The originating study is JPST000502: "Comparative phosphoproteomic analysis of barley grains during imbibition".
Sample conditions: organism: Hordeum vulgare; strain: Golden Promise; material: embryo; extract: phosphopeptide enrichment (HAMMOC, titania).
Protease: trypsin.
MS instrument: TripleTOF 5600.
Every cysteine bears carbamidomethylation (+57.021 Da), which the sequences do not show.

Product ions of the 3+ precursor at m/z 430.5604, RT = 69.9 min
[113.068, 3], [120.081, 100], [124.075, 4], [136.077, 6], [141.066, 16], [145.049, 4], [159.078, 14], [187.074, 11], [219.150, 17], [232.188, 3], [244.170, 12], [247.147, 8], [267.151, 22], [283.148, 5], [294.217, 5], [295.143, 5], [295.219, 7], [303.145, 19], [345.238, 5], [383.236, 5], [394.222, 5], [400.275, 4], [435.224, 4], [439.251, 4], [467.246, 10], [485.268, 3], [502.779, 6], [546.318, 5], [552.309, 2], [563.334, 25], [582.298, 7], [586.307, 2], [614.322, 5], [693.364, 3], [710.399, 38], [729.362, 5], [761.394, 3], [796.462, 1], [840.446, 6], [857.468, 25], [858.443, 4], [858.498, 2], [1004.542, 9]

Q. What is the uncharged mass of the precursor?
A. The calculation (m/z − 1.00728) × 3 returns 1288.659 Da.

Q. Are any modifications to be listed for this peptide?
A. The answer is no.

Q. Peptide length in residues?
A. Residue count: 10.

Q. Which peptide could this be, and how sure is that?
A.
  GEVFFFYRPK	0.99

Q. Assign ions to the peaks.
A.
- 120.081: imm. F
- 136.077: imm. Y
- 159.078: a2
- 187.074: b2
- 219.150: VF-CO internal
- 244.170: y2
- 247.147: VF internal
- 383.236: y3-NH3
- 400.275: y3
- 467.246: FYR internal
- 502.779: y7 2+
- 546.318: y4-NH3
- 552.309: y8 2+
- 563.334: y4
- 693.364: y5-NH3
- 710.399: y5
- 840.446: y6-NH3
- 857.468: y6
- 1004.542: y7

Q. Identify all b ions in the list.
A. b2.

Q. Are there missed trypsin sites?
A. Missed cleavages: none.

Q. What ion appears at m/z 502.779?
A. The m/z 502.779 peak is y7 2+, meaning the last 7 residues (FFFYRPK), charge 2+.

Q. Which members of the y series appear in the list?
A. y2, y3, y4, y5, y6, y7 and y8.